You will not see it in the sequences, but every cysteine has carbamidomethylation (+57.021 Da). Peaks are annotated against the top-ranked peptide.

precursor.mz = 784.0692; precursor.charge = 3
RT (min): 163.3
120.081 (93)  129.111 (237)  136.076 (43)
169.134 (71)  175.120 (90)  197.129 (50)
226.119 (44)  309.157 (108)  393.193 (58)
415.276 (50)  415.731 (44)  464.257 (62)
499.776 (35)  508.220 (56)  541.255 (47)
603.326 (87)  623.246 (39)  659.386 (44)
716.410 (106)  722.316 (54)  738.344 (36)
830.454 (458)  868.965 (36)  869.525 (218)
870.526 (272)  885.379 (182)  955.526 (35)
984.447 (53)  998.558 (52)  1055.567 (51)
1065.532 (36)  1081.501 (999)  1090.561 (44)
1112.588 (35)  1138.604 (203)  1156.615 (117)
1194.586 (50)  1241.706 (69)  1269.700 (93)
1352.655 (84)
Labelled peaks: 120.081 is immonium F | 136.076 is immonium Y | 169.134 is int. PV-CO | 175.120 is y1 | 197.129 is int. PV | 226.119 is int. PAG | 393.193 is y3 | 415.731 is b7++ | 464.257 is b8++ | 499.776 is b9++ | 508.220 is y4 | 541.255 is y9++ | 603.326 is b5 | 623.246 is y5 | 716.410 is b6 | 722.316 is y6 | 830.454 is b7 | 885.379 is y7 | 984.447 is y8 | 1055.567 is b10 | 1081.501 is y9 | 1138.604 is b11-H2O | 1156.615 is b11 | 1194.586 is y10 | 1241.706 is a12 | 1269.700 is b12 | 1352.655 is y12
Call: RDFLALNPAGTLPVYVDDSMR (almost certain, 99%)
Molecular formula: C104H164N28O32S
Error: +3.0 ppm
Share of listed intensity explained: 74%
Bonds covered: 15 of 20
Precursor neutral mass: 2349.186 Da
Order not shown by the fragments: R1-A5, S19-M20

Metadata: The specimen is from Rhizobium etli CFN 42. Conditions of this sample: strain: CFN42; material: free-living cells; setting: free-living culture; time: 6 h growth; medium: minimal medium with ammonium chloride and succinate. Proteins were digested with trypsin. Instrument and fragmentation method: LTQ, HCD.